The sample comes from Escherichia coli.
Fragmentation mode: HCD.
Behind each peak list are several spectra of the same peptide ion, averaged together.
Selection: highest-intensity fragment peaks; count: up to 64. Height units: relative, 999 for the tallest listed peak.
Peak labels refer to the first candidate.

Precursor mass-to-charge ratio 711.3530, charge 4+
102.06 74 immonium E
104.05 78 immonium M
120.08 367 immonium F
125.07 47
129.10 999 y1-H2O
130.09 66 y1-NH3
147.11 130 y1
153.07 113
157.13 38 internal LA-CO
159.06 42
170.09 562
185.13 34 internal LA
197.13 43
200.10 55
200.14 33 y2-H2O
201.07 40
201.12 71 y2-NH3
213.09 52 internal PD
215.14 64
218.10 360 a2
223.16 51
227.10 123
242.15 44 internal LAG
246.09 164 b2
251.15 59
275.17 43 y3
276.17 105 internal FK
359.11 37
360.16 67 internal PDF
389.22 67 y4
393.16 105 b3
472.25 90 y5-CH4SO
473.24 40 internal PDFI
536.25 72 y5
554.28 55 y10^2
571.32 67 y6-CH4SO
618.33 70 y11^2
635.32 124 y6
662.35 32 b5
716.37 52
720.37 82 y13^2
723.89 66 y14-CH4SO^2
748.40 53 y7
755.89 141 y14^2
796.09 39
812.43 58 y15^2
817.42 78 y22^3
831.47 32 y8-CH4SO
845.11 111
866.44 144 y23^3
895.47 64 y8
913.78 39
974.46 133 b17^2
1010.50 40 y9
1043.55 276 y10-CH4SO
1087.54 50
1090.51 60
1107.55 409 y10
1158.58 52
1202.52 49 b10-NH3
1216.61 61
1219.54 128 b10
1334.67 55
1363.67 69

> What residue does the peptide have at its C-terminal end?
K (lysine).

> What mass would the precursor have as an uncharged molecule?
Mass (neutral) 2841.383 Da, computed as (m/z − 1.00728) × 4.

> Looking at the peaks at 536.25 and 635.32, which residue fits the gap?
The gap equals 99.07 and corresponds to valine (V), which has a residue mass of 99.07.

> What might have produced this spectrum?
NMFIRPSDEELAGFKPDFIVM(+15.99)NGAK (very high)

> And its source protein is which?
Phosphoenolpyruvate carboxykinase (ATP) (pckA, P22259), residues 150 to 174.

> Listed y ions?
y1, y3, y4, y5, y6, y7, y8, y9, y10, y11, y13, y14, y15, y22 and y23.